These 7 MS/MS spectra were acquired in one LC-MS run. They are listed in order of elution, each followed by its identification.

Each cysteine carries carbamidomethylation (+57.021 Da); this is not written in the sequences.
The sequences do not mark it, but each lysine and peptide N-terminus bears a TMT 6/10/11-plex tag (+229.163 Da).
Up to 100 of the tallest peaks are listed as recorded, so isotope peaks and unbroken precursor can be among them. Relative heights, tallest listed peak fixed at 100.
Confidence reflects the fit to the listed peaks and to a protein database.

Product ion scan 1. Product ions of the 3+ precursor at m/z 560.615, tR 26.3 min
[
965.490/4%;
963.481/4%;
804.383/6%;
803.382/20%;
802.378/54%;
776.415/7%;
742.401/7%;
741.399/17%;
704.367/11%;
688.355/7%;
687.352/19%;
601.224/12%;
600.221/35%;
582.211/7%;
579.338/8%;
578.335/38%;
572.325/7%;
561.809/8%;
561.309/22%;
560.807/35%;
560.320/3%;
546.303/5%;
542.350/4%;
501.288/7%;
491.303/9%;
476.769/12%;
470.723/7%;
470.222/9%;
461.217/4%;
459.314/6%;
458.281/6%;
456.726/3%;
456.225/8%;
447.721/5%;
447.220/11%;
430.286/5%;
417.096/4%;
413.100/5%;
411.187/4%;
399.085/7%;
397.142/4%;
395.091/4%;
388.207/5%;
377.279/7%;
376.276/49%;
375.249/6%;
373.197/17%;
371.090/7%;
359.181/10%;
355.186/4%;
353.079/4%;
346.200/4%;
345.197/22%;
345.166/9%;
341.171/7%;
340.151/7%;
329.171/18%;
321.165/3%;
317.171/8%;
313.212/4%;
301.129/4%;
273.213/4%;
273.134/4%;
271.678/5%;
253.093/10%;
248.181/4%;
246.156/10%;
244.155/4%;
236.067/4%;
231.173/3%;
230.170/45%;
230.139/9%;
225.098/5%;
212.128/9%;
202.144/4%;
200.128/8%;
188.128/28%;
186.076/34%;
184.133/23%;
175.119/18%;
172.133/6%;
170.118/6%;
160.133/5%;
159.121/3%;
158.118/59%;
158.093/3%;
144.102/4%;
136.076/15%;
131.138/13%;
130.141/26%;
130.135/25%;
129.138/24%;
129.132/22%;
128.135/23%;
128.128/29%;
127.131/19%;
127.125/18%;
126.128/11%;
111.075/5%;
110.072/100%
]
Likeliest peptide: DINDDHYSDK
Confidence: secure
Protein's organism: Mus musculus; Neutral mass: 1678.823 Da
Assigned peaks:
- immonium H, 110.072
- immonium H+i, 111.075
- tag reporter, 126.128
- tag reporter, 127.125
- tag reporter, 127.131
- tag reporter, 128.128
- tag reporter, 128.135
- tag reporter, 129.132
- tag reporter, 129.138
- tag reporter, 130.135
- tag reporter, 130.141
- tag reporter, 131.138
- immonium Y, 136.076
- intact tag, 230.170
- intact tag+i, 231.173
- y2(2+), 246.156
- b1, 345.197
- b1+i, 346.200
- y1, 376.276
- y1+i, 377.279
- a2, 430.286
- b2, 458.281
- b6-H2O(2+), 461.217
- b6(2+), 470.222
- b6(2+)+i, 470.723
- y2, 491.303
- b3, 572.325
- y3, 578.335
- y3+i, 579.338
- b4, 687.352
- b4+i, 688.355
- y4, 741.399
- y4+i, 742.401
- b5, 802.378
- b5+i, 803.382
- b5+2i, 804.383

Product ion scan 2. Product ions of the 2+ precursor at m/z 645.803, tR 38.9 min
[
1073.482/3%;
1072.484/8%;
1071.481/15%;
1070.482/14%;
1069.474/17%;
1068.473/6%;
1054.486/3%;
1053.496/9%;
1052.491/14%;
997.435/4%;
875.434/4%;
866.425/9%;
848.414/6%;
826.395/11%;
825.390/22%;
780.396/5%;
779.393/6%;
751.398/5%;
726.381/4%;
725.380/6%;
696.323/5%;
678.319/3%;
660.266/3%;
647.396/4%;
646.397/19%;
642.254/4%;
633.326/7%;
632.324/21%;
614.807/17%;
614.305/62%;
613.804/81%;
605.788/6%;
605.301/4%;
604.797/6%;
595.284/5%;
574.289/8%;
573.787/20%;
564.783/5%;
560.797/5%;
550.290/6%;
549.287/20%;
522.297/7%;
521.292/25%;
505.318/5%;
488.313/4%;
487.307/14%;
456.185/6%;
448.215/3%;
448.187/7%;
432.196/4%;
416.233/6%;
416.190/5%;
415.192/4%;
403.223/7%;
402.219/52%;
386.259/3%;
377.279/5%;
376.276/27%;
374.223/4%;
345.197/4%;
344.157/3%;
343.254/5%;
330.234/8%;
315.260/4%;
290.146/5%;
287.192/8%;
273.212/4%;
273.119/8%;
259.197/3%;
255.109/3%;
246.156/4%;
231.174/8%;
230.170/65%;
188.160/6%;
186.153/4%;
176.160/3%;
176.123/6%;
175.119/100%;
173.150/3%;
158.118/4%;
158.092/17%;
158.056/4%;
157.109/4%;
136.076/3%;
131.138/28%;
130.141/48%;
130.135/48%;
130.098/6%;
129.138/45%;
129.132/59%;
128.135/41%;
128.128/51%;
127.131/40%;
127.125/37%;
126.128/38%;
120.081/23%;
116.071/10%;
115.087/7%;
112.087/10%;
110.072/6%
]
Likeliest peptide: GDFM(ox)FSADR
Confidence: secure
Protein's organism: Mus musculus; Neutral mass: 1289.591 Da
Assigned peaks:
- immonium R-NH3, 112.087
- immonium F, 120.081
- tag reporter, 126.128
- tag reporter, 127.125
- tag reporter, 127.131
- tag reporter, 128.128
- tag reporter, 128.135
- tag reporter, 129.132
- tag reporter, 129.138
- tag reporter, 130.135
- tag reporter, 130.141
- tag reporter, 131.138
- y1-H2O, 157.109
- y1-NH3, 158.092
- y1, 175.119
- y1+i, 176.123
- intact tag, 230.170
- intact tag+i, 231.174
- a1, 259.197
- y2-NH3, 273.119
- b1, 287.192
- y2, 290.146
- y3-NH3, 344.157
- a2, 374.223
- b2, 402.219
- b2+i, 403.223
- y4, 448.215
- a3, 521.292
- a3+i, 522.297
- b3, 549.287
- b3+i, 550.290
- y5, 595.284
- parent-CH4SO(2+), 613.804
- parent-CH4SO(2+)+i, 614.305
- parent-CH4SO(2+)+2i, 614.807
- b4-CH4SO, 632.324
- b4-CH4SO+i, 633.326
- b4-H2O, 678.319
- b4, 696.323
- b5-CH4SO, 779.393
- b5-CH4SO+i, 780.396
- y7-CH4SO, 825.390
- y7-CH4SO+i, 826.395
- b6-CH4SO, 866.425
- b8-CH4SO, 1052.491
- b8-CH4SO+i, 1053.496

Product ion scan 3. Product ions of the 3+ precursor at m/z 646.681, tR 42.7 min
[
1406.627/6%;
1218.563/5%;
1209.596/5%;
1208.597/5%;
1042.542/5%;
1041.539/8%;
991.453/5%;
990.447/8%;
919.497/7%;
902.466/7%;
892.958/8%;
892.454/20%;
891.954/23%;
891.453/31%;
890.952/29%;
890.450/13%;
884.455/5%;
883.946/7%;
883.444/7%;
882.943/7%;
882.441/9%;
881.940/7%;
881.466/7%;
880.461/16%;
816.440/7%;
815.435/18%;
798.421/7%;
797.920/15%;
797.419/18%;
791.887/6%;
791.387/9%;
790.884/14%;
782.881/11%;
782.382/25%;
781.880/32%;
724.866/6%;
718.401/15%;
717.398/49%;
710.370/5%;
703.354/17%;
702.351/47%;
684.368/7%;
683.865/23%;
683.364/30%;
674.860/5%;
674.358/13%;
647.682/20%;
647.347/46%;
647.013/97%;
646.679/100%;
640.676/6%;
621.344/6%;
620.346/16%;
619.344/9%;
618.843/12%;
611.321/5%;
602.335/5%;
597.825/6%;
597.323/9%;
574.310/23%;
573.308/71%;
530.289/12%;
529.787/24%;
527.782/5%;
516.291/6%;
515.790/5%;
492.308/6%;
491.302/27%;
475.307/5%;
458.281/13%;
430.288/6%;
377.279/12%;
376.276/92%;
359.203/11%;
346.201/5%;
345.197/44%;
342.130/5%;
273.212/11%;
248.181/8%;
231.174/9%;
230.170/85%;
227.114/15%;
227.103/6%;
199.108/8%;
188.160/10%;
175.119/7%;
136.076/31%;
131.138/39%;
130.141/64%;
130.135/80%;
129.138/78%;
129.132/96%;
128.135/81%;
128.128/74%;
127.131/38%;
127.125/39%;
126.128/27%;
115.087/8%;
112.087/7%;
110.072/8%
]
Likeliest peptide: DLDELSRYPEDK
Confidence: secure
Neutral mass: 1937.021 Da
Assigned peaks:
- immonium R-NH3, 112.087
- tag reporter, 126.128
- tag reporter, 127.125
- tag reporter, 127.131
- tag reporter, 128.128
- tag reporter, 128.135
- tag reporter, 129.132
- tag reporter, 129.138
- tag reporter, 130.135
- tag reporter, 130.141
- tag reporter, 131.138
- immonium Y, 136.076
- int(PE-CO), 199.108
- int(PE), 227.103
- intact tag, 230.170
- intact tag+i, 231.174
- int(PED), 342.130
- b1, 345.197
- b1+i, 346.201
- y4(2+), 359.203
- y1, 376.276
- y1+i, 377.279
- a2, 430.288
- b2, 458.281
- y2, 491.302
- y2+i, 492.308
- b7(2+), 529.787
- b7(2+)+i, 530.289
- b3, 573.308
- b3+i, 574.310
- y3-H2O, 602.335
- b8(2+), 611.321
- y8(2+), 618.843
- y8(2+)+i, 619.344
- y3, 620.346
- y3+i, 621.344
- parent-H2O(3+), 640.676
- parent(3+), 646.679
- parent(3+)+i, 647.013
- parent(3+)+2i, 647.347
- parent(3+)+3i, 647.682
- y9-H2O(2+), 674.358
- y9-H2O(2+)+i, 674.860
- y9(2+), 683.364
- y9(2+)+i, 683.865
- y9(2+)+2i, 684.368
- b4, 702.351
- b4+i, 703.354
- y4, 717.398
- y4+i, 718.401
- b11(2+), 781.880
- b11(2+)+i, 782.382
- b11(2+)+2i, 782.881
- y11(2+), 797.419
- y11(2+)+i, 797.920
- y11(2+)+2i, 798.421
- b5, 815.435
- b5+i, 816.440
- y5, 880.461
- y5+i, 881.466
- b6, 902.466
- b7-NH3, 1041.539
- b7-NH3+i, 1042.542

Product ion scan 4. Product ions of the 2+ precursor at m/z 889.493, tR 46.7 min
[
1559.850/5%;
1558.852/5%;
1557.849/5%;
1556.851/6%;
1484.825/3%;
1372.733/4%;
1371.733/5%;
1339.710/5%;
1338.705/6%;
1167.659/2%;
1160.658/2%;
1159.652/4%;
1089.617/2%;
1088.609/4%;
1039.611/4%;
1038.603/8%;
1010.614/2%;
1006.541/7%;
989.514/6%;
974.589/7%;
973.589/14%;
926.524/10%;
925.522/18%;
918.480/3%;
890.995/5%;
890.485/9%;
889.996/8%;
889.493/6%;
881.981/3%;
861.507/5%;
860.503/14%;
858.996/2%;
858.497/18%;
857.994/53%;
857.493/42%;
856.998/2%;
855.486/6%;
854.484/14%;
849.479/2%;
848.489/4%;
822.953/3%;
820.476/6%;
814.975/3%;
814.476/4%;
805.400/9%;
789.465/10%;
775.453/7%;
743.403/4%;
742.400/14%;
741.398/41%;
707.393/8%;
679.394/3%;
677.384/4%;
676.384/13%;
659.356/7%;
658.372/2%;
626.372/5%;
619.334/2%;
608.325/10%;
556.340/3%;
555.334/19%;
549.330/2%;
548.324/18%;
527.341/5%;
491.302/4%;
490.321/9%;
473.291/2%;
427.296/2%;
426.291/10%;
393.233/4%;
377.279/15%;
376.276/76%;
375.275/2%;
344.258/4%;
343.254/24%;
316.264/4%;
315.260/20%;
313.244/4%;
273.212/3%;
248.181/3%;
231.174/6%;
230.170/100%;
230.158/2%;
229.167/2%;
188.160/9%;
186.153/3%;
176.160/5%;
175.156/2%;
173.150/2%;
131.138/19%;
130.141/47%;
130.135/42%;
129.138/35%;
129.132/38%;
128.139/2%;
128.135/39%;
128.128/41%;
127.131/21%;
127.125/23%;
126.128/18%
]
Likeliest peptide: LM(ox)EADIAIQGDK
Confidence: secure
Protein's organism: Mus musculus; Neutral mass: 1776.971 Da
Assigned peaks:
- tag reporter, 126.128
- tag reporter, 127.125
- tag reporter, 127.131
- tag reporter, 128.128
- tag reporter, 128.135
- tag reporter, 128.139
- tag reporter, 129.132
- tag reporter, 129.138
- tag reporter, 130.135
- tag reporter, 130.141
- tag reporter, 131.138
- intact tag, 230.170
- intact tag+i, 231.174
- a1, 315.260
- a1+i, 316.264
- b1, 343.254
- b1+i, 344.258
- y1, 376.276
- y1+i, 377.279
- b2-CH4SO, 426.291
- b2-CH4SO+i, 427.296
- y2-H2O, 473.291
- y2, 491.302
- y3, 548.324
- y3+i, 549.330
- b3-CH4SO, 555.334
- b3-CH4SO+i, 556.340
- b3, 619.334
- b4-CH4SO, 626.372
- y4-H2O, 658.372
- y4-NH3, 659.356
- y4, 676.384
- y4+i, 677.384
- b5-CH4SO, 741.398
- b5-CH4SO+i, 742.400
- b5-CH4SO+2i, 743.403
- y5, 789.465
- b5, 805.400
- b6-CH4SO, 854.484
- b6-CH4SO+i, 855.486
- parent-CH4SO(2+), 857.493
- parent-CH4SO(2+)+i, 857.994
- parent-CH4SO(2+)+2i, 858.497
- parent-CH4SO(2+)+3i, 858.996
- y6, 860.503
- y6+i, 861.507
- parent(2+), 889.493
- parent(2+)+i, 889.996
- a6, 890.485
- b6, 918.480
- b7-CH4SO, 925.522
- b7-CH4SO+i, 926.524
- y7, 973.589
- y7+i, 974.589
- b7, 989.514
- b8-CH4SO, 1038.603
- b8-CH4SO+i, 1039.611
- y8, 1088.609
- y8+i, 1089.617
- y9, 1159.652
- y9+i, 1160.658
- b11-CH4SO, 1338.705
- b11-CH4SO+i, 1339.710
- y11-CH4SO, 1371.733
- y11-CH4SO+i, 1372.733

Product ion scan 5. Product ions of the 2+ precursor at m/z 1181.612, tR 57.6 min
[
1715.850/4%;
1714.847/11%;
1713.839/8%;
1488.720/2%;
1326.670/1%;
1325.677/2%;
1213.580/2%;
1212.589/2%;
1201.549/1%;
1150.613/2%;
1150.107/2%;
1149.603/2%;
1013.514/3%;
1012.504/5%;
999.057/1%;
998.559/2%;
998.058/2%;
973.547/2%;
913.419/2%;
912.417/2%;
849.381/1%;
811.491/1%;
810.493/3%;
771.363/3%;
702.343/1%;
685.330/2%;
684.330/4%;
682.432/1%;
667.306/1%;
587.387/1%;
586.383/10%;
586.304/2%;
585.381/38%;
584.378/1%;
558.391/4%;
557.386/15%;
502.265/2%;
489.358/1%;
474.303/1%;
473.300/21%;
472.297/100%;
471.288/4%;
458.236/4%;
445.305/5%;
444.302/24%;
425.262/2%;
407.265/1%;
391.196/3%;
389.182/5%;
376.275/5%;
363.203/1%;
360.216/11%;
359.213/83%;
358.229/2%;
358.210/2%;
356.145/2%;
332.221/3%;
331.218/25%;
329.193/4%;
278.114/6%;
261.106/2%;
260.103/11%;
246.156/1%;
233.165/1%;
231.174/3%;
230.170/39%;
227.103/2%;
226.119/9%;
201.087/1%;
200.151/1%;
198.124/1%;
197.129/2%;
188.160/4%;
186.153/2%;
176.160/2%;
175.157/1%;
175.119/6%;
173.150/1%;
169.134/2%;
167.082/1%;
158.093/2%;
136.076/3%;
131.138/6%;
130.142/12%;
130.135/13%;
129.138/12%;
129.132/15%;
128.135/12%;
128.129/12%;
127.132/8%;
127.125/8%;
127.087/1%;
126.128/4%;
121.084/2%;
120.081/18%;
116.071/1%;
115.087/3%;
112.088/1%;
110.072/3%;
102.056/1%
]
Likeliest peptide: ELIPQYLAELQSPEEM(ox)AR
Confidence: probable
Protein's organism: Mus musculus; Neutral mass: 2361.209 Da
Assigned peaks:
- immonium E, 102.056
- immonium R-NH3, 112.088
- tag reporter, 126.128
- tag reporter, 127.125
- tag reporter, 127.132
- tag reporter, 128.129
- tag reporter, 128.135
- tag reporter, 129.132
- tag reporter, 129.138
- tag reporter, 130.135
- tag reporter, 130.142
- tag reporter, 131.138
- immonium Y, 136.076
- y1-NH3, 158.093
- y1, 175.119
- int(PQ-CO), 198.124
- int(AE), 201.087
- int(PQ), 226.119
- int(PE), 227.103
- intact tag, 230.170
- intact tag+i, 231.174
- y2, 246.156
- y3-CH4SO, 329.193
- a1, 331.218
- a1+i, 332.221
- int(PEE), 356.145
- b1, 359.213
- b1+i, 360.216
- int(PQY), 389.182
- a2, 444.302
- a2+i, 445.305
- y4-CH4SO, 458.236
- b2, 472.297
- b2+i, 473.300
- b2+2i, 474.303
- int(IPQY), 502.265
- a3, 557.386
- a3+i, 558.391
- b3, 585.381
- b3+i, 586.383
- b3+2i, 587.387
- b4, 682.432
- y6-CH4SO, 684.330
- y6-CH4SO+i, 685.330
- int(PQYLAE), 702.343
- y7-CH4SO, 771.363
- b5, 810.493
- b5+i, 811.491
- b6, 973.547
- y9-CH4SO, 1012.504
- y9-CH4SO+i, 1013.514
- y11-CH4SO, 1212.589
- y12-CH4SO, 1325.677
- y12-CH4SO+i, 1326.670
- y15-CH4SO, 1713.839
- y15-CH4SO+i, 1714.847
- y15-CH4SO+2i, 1715.850

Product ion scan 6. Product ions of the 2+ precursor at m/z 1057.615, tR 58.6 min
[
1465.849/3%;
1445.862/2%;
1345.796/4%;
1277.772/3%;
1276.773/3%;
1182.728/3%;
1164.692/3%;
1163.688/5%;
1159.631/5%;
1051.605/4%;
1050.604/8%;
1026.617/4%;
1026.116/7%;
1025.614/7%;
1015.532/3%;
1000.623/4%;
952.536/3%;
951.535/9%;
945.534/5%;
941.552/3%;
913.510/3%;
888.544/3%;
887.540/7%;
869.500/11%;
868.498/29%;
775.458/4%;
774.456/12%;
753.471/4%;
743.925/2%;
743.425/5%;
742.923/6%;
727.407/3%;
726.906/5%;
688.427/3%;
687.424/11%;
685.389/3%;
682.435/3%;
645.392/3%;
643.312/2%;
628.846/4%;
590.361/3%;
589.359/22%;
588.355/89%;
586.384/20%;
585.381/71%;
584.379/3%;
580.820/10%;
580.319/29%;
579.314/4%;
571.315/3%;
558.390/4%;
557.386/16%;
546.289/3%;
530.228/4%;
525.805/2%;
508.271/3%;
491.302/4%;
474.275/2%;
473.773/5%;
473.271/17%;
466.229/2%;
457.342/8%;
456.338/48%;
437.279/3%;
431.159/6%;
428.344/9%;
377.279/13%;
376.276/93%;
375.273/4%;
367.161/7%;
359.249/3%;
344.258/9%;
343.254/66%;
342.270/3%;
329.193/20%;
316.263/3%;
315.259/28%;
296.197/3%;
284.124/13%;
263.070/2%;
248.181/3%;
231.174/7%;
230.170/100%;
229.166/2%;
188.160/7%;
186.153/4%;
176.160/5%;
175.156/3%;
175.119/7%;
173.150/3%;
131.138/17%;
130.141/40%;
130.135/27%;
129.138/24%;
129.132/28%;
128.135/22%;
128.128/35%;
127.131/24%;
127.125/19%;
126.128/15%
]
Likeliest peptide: LLEPADM(ox)VLLSVPDK
Confidence: secure
Protein's organism: Mus musculus; Neutral mass: 2113.215 Da
Assigned peaks:
- tag reporter, 126.128
- tag reporter, 127.125
- tag reporter, 127.131
- tag reporter, 128.128
- tag reporter, 128.135
- tag reporter, 129.132
- tag reporter, 129.138
- tag reporter, 130.135
- tag reporter, 130.141
- tag reporter, 131.138
- intact tag, 230.170
- intact tag+i, 231.174
- int(DM(ox)), 263.070
- int(PAD), 284.124
- a1, 315.259
- a1+i, 316.263
- b1, 343.254
- b1+i, 344.258
- y1-NH3, 359.249
- y1, 376.276
- y1+i, 377.279
- a2, 428.344
- int(PADM(ox)), 431.159
- b2, 456.338
- b2+i, 457.342
- y2, 491.302
- int(PADM(ox)V), 530.228
- a3, 557.386
- a3+i, 558.390
- b3, 585.381
- b3+i, 586.384
- y3, 588.355
- y3+i, 589.359
- y3+2i, 590.361
- int(PADM(ox)VL), 643.312
- b4, 682.435
- y4, 687.424
- y4+i, 688.427
- b5, 753.471
- y5, 774.456
- y5+i, 775.458
- b6, 868.498
- b6+i, 869.500
- y6, 887.540
- y6+i, 888.544
- b7-CH4SO, 951.535
- b7-CH4SO+i, 952.536
- y7, 1000.623
- b7, 1015.532
- parent-CH4SO(2+), 1025.614
- parent-CH4SO(2+)+i, 1026.116
- parent-CH4SO(2+)+2i, 1026.617
- b8-CH4SO, 1050.604
- b8-CH4SO+i, 1051.605
- b9-CH4SO, 1163.688
- b9-CH4SO+i, 1164.692
- y9-CH4SO, 1182.728
- b10-CH4SO, 1276.773
- b10-CH4SO+i, 1277.772
- y12-CH4SO, 1465.849

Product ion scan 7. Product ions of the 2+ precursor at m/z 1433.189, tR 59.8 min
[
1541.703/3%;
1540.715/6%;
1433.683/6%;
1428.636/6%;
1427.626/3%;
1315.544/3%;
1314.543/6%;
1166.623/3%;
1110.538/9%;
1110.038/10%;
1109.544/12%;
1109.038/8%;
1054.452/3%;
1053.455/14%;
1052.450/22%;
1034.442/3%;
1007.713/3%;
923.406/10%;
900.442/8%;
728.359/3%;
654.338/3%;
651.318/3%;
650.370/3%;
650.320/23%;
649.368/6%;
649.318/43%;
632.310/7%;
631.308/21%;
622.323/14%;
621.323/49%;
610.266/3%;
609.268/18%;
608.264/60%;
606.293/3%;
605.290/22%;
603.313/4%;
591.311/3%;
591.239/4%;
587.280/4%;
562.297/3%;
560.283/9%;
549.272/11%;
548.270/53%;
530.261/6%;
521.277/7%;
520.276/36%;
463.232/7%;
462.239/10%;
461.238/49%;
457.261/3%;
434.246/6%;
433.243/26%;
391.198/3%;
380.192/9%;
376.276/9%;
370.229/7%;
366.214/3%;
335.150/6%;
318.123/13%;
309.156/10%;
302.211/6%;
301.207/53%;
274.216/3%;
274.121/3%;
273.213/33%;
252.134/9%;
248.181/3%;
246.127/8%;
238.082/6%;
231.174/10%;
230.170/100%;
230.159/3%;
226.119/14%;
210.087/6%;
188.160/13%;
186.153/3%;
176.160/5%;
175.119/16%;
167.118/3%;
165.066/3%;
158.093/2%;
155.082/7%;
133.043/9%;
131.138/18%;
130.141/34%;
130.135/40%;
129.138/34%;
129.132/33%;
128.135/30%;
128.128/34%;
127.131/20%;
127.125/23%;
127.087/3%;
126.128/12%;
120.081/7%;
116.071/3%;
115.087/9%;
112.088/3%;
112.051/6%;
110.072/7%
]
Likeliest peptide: ACSTPPGPQTVLIFDELSDCLCR
Confidence: secure
Protein's organism: Mus musculus; Neutral mass: 2864.363 Da
Assigned peaks:
- immonium R-NH3, 112.088
- immonium F, 120.081
- tag reporter, 126.128
- int(PG-CO), 127.087
- tag reporter, 127.125
- tag reporter, 127.131
- tag reporter, 128.128
- tag reporter, 128.135
- tag reporter, 129.132
- tag reporter, 129.138
- tag reporter, 130.135
- tag reporter, 130.141
- tag reporter, 131.138
- immonium C(cam), 133.043
- int(PG), 155.082
- y1-NH3, 158.093
- y1, 175.119
- int(PQ), 226.119
- intact tag, 230.170
- intact tag+i, 231.174
- int(CL-CO), 246.127
- int(PPG), 252.134
- a1, 273.213
- int(CL), 274.121
- a1+i, 274.216
- b1, 301.207
- b1+i, 302.211
- y2-NH3, 318.123
- y2, 335.150
- int(PGPQ), 380.192
- a2, 433.243
- a2+i, 434.246
- b2, 461.238
- b2+i, 462.239
- a3, 520.276
- a3+i, 521.277
- b3-H2O, 530.261
- b3, 548.270
- b3+i, 549.272
- y4-NH3, 591.239
- y4, 608.264
- y4+i, 609.268
- y4+2i, 610.266
- a4, 621.323
- a4+i, 622.323
- b4-H2O, 631.308
- b4-H2O+i, 632.310
- b4, 649.318
- b4+i, 650.320
- b4+2i, 651.318
- b5-H2O, 728.359
- b7, 900.442
- y7, 923.406
- y8-H2O, 1034.442
- y8, 1052.450
- y8+i, 1053.455
- y8+2i, 1054.452
- y19(2+), 1109.038
- y19(2+)+i, 1109.544
- y19(2+)+2i, 1110.038
- y19(2+)+3i, 1110.538
- y10, 1314.543
- y10+i, 1315.544
- y11, 1427.626
- y12, 1540.715

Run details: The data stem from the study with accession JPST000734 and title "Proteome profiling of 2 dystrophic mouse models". The origin of the sample is Mus musculus. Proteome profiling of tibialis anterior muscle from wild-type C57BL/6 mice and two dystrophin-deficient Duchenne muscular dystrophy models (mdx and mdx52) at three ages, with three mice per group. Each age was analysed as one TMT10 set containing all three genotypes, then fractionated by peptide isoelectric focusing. Peptides were generated by digestion with trypsin. Acquisition details: instrument Q Exactive, fragmentation HCD.